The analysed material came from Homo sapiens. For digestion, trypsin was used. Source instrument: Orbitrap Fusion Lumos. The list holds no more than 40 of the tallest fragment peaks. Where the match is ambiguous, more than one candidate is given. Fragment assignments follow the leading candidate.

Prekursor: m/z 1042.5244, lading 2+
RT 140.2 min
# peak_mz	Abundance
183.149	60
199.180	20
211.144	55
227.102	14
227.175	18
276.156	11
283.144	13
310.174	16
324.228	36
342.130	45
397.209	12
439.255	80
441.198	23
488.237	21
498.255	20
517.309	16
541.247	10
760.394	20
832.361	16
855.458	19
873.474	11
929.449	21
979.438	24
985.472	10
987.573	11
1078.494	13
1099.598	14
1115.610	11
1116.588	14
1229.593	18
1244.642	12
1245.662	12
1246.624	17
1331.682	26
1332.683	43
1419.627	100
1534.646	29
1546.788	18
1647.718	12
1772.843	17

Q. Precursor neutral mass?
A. (m/z − 1.00728) × 2 = 2083.034 Da.

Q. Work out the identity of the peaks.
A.
199.180 → a2
227.175 → b2
276.156 → y2
324.228 → b3
342.130 → int DPE
439.255 → int PLLD
441.198 → int PEDV
488.237 → y4
832.361 → y7
929.449 → y16++
979.438 → y8
1078.494 → y9
1419.627 → y12
1534.646 → y13
1647.718 → y14

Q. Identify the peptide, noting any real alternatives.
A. IIPLLDPEDVFTENPDEK (high, 99%)

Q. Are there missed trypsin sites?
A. Count: 0.

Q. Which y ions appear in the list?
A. y2, y4, y7, y8, y9, y12, y13, y14 and y16.

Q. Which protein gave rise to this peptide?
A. Spectrin beta chain, erythrocytic (SPTB, P11277), residues 247 to 264.

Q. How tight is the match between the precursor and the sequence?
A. Taking 1042.5253 as the calculated m/z, the error equals -0.9 ppm.